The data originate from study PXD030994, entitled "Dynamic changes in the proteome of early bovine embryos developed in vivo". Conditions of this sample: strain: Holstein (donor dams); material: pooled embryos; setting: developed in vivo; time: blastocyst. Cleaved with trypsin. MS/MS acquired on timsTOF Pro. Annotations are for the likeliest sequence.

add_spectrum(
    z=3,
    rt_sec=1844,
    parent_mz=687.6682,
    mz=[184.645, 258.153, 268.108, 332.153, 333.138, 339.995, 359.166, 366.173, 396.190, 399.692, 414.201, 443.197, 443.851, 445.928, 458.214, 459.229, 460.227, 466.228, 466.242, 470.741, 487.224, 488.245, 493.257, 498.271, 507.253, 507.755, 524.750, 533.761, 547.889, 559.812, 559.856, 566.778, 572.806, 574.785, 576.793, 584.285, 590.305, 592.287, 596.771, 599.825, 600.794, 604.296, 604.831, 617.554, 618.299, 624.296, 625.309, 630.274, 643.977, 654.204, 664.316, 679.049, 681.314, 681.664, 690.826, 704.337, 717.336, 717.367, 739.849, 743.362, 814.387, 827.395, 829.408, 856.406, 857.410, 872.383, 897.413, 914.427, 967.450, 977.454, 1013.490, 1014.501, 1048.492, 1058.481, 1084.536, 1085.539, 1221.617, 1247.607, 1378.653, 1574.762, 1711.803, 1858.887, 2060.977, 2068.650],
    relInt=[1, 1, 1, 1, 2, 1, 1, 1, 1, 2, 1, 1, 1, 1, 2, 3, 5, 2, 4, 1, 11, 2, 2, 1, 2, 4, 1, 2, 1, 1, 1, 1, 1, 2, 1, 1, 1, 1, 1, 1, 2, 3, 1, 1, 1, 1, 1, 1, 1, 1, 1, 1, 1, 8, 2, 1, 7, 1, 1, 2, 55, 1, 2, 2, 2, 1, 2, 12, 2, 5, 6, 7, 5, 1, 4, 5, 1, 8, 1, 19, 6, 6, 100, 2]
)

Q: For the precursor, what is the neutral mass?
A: Taking the proton mass 1.00728 off the m/z and then multiplying by 3 gives 2059.983 Da.

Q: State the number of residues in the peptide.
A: 18 residues long.

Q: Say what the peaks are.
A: y3 (466.242); y5 (717.336); y5 2+ (359.166); y6 (814.387); y7 (977.454); y8 (1048.492); y8 2+ (524.750); y12 (1378.653); y14 (1574.762); y15 (1711.803); y15 2+ (856.406); y16 (1858.887); b4 (487.224); b5 (584.285); b8 (827.395); b8 2+ (414.201); b9 (914.427); b10 (1013.490); b10 2+ (507.253); b11 (1084.536); b12 (1247.607); b12 2+ (624.296); y12-NH3 2+ (681.314); b3-H2O (332.153); b11-H2O 2+ (533.761); a4 (459.229); parent-H2O 3+ (681.664); parent (2060.977); b10 isotope (1014.501); b11 isotope (1085.539)

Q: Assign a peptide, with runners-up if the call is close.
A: TTFHPVGSSVAYPNHYQR
How sure: almost certain
Not ruled out: none

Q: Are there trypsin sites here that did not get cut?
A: No, none.

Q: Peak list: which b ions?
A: b4, b5, b8, b9, b10, b11 and b12.

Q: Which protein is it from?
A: Zona pellucida sperm-binding protein 2 (ZP2, Q9BH10), residues 570 to 587.

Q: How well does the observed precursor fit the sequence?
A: Theory gives m/z 687.6694; the error is then -1.8 ppm.